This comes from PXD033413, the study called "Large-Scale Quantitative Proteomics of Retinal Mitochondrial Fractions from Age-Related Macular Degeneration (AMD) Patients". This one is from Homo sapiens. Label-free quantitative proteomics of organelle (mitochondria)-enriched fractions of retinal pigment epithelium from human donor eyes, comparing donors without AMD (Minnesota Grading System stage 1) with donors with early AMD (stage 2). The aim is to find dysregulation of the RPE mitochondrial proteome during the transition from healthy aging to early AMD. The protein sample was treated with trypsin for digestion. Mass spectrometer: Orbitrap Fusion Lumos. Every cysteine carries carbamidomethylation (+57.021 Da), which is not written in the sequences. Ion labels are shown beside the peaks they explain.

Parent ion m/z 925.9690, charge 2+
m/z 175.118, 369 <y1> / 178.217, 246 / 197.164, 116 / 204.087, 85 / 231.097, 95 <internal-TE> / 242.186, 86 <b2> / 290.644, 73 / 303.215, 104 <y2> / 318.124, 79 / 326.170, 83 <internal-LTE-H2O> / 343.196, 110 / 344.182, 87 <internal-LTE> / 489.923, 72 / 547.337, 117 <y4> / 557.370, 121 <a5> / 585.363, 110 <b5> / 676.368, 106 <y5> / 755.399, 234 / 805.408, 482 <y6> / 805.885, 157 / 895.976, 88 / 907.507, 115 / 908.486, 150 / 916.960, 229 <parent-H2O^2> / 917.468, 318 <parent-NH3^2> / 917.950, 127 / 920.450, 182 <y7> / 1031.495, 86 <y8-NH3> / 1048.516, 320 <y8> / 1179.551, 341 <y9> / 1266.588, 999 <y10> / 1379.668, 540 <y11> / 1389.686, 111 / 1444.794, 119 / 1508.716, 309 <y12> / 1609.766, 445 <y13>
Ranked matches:
1. KLTELSMQDEELMKR, 99%
Chemical formula: C77H135N21O27S2 | Monoisotopic mass: 1849.9278 Da | Error: -2.3 ppm | Intensity explained: 75% | Backbone bonds with an ion: 12 of 14 | Neutral mass: 1849.923 Da | Order taken from the database: K1-L2, L12-M13